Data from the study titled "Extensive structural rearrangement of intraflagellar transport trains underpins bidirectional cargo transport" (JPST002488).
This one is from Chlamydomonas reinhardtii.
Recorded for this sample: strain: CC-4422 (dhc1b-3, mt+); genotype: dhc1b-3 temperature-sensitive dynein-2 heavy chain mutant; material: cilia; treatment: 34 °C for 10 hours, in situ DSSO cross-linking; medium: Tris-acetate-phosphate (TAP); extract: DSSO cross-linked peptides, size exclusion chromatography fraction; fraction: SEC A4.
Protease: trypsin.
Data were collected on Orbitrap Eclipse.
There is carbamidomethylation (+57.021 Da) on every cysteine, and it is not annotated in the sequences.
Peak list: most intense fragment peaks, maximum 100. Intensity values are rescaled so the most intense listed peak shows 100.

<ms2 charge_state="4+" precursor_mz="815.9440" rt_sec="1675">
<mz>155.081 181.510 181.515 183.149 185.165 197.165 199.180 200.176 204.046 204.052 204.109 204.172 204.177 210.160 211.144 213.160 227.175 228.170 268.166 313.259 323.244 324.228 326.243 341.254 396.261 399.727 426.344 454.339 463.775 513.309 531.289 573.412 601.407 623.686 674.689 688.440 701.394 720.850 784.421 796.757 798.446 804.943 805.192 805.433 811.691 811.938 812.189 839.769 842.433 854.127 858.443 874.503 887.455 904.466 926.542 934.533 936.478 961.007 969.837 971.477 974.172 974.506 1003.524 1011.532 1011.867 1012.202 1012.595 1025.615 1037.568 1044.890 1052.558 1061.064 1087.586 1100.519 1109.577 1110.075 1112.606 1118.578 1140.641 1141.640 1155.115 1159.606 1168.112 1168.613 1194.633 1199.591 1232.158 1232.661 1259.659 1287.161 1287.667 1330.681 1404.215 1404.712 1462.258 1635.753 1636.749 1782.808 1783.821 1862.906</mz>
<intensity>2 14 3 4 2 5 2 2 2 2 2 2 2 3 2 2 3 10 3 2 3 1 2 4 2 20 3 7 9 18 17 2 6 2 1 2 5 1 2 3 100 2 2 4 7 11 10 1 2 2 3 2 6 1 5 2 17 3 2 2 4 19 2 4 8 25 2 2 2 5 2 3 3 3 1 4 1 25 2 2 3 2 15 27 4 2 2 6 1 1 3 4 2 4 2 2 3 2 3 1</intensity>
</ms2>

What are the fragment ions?
155.081: internal PG
185.165: internal VL-CO
199.180: internal LL-CO
200.176: a2
210.160: b2-H2O
211.144: b2-NH3
213.160: internal VL
227.175: internal LL
228.170: b2
268.166: internal PGL
313.259: a3
323.244: b3-H2O
324.228: b3-NH3
326.243: internal VLL
341.254: b3
396.261: internal KPGL
399.727: y8++
426.344: a4
454.339: b4
463.775: y9++
513.309: y10++
531.289: y5
573.412: a5
601.407: b5
674.689: b17+++
688.440: b6
701.394: y7
798.446: y8
811.691: precursor-NH3++++
811.938: precursor-NH3++++ isotope
812.189: precursor-NH3++++ 2nd isotope
854.127: b22+++
858.443: y23+++
874.503: b8
887.455: y24+++
904.466: b15++
926.542: y9
936.478: y25+++
961.007: b16++
974.172: y26+++
1011.532: b17++
1011.867: y27+++
1012.202: y27+++ isotope
1025.615: y10
1037.568: b9
1044.890: y28+++
1052.558: b18-NH3++
1061.064: b18++
1087.586: precursor+++
1109.577: b19-H2O++
1110.075: b19-NH3++
1112.606: y20++
1118.578: b19++
1140.641: y11
1141.640: y11 isotope
1159.606: b20-NH3++
1168.112: b20++
1168.613: b20++ isotope
1232.158: b21++
1232.661: b21++ isotope
1287.161: y23++
1287.667: y23++ isotope
1330.681: y24++
1404.215: y25++
1404.712: y25++ isotope

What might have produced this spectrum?
KVLLFSGEYVEEERQLTVDVKPGLPTGTR, 99%